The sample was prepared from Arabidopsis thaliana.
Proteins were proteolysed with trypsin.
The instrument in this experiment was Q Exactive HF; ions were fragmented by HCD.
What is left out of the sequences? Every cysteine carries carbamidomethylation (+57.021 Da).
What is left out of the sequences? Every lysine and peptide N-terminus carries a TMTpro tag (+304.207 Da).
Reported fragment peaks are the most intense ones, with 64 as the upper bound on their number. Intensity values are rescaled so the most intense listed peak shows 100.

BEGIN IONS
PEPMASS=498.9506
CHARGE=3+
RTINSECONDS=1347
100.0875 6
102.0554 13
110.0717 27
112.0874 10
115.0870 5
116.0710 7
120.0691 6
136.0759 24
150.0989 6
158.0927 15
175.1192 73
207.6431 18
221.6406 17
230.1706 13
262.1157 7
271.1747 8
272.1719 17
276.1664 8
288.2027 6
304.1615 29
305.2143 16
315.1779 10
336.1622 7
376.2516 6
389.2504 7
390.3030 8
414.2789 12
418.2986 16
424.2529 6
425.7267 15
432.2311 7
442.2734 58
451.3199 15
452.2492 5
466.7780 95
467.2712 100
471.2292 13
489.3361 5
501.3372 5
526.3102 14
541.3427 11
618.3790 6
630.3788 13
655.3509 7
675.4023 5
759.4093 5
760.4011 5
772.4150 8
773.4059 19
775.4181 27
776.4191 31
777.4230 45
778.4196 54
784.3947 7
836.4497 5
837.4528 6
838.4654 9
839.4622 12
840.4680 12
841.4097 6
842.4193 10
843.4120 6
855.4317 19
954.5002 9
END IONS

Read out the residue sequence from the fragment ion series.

Taking the precursor at m/z 498.9506 with its charge of 3+, we get a neutral mass of 1493.830 Da.

With water plus a proton (19.018) as the starting point, the y ladder from the C-terminus reads:
y1 175.1192: +156.1014 = R
y2 276.1664: +101.0472 = T
y3 389.2504: +113.0840 = L/I
y4 526.3102: +137.0598 = H
y5 655.3509: +129.0407 = E
y6 784.3947: +129.0438 = E
y7 855.4317: +71.0370 = A
y8 954.5002: +99.0685 = V
Taking the last y ion from MH+ leaves 540.34 = possibly H + V, after taking off the terminal +304.21

The b series is read from the N-terminus and starts from a proton (1.007):
b1 442.2734: +441.2661 = H with the terminal +304.21
b2 541.3427: +99.0693 = V

Sequence matched: HVVAEEHITR (theoretical mass 1493.828 Da). The mass differences alone cannot distinguish L from I.

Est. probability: 99%
What each peak is: {"175.1192": "y1", "276.1664": "y2", "389.2504": "y3", "526.3102": "y4", "655.3509": "y5", "784.3947": "y6", "855.4317": "y7", "954.5002": "y8", "442.2734": "b1", "221.6406": "b1^2+", "541.3427": "b2", "271.1747": "b2^2+", "158.0927": "y1-17", "414.2789": "a1", "102.0554": "imm(E)", "110.0717": "imm(H)", "112.0874": "imm(R-17)", "305.2143": "intact tag"}